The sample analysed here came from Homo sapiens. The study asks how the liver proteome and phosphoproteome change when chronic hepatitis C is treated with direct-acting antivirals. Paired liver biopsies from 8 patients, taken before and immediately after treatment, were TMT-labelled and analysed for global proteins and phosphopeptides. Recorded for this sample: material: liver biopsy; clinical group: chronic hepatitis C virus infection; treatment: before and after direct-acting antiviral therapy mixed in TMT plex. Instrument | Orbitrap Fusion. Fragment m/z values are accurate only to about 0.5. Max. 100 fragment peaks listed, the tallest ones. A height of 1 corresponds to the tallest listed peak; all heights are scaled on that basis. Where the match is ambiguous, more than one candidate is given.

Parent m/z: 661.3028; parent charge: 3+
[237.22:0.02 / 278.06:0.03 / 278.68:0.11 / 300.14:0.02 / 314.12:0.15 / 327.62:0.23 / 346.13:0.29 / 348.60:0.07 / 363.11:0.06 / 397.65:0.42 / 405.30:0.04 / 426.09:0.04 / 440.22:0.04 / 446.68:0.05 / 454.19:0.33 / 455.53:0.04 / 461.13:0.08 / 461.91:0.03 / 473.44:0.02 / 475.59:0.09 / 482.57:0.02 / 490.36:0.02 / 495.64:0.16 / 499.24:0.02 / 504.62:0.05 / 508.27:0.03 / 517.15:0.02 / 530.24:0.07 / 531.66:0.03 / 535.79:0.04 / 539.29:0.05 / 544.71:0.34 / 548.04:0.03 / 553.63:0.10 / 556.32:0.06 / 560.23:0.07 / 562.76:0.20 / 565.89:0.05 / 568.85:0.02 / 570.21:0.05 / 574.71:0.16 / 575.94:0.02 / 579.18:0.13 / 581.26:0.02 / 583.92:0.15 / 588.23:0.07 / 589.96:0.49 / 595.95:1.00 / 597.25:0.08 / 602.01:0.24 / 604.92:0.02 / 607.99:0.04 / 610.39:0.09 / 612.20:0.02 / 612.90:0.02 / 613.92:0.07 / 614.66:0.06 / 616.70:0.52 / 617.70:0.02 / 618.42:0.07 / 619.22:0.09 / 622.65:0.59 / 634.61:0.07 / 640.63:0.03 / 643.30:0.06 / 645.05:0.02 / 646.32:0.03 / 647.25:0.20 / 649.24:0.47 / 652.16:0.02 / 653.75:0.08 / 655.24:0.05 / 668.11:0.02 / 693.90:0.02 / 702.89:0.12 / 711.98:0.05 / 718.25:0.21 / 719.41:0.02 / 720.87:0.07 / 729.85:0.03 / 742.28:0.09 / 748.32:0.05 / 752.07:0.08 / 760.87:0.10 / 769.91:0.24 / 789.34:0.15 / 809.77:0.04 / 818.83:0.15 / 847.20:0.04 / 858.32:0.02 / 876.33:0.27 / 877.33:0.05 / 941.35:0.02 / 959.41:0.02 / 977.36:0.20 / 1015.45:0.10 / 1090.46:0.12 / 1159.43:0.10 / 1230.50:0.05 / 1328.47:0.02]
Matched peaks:
m/z 346.13: y_3 +GNR
m/z 461.13: y_4 +D
m/z 560.23: y_5 +V
m/z 647.25: y_6 +S
m/z 718.25: y_7 +A
m/z 789.34: y_8 +A
m/z 876.33: y_9 +S
m/z 977.36: y_10 +T
m/z 1090.46: y_11 +L
m/z 1328.47: y_13 +AS[Phospho]
m/z 327.62: b_3 2+ +[TMT6plex]-SRT[Phospho]
m/z 363.11: b_4 2+ +A
m/z 446.68: b_5 2+ +S[Phospho]
m/z 553.63: b_7 2+ +LT
m/z 597.25: b_8 2+ +S
m/z 818.83: b_13 2+
m/z 858.32: y_9-H2O
m/z 959.41: y_10-H2O
m/z 1159.43: y_12-H3PO4
m/z 1230.50: y_13-H3PO4
m/z 556.32: b_3-H3PO4
m/z 278.68: b_3-H3PO4 2+
m/z 314.12: b_4-H3PO4 2+
m/z 397.65: b_5-H3PO4 2+
m/z 454.19: b_6-H3PO4 2+
m/z 504.62: b_7-H3PO4 2+
m/z 583.92: b_9-H3PO4 2+
m/z 619.22: b_10-H3PO4 2+
m/z 702.89: b_11-H2O 2+
m/z 769.91: b_13-H3PO4 2+
m/z 719.41: y_7 isotope
m/z 877.33: y_9 isotope
Possible sequences: {"[TMT6plex]-SRT[Phospho]AS[Phospho]LTSAASVDGNR": 0.98}
Chemical formula: C70[13C]4H131N24[15N]O34P2
Matched intensity: 39%
Bond coverage: 11 of 15
Source protein: Protein NDRG2 (NDRG2, Q9UN36)
Taxon: Homo sapiens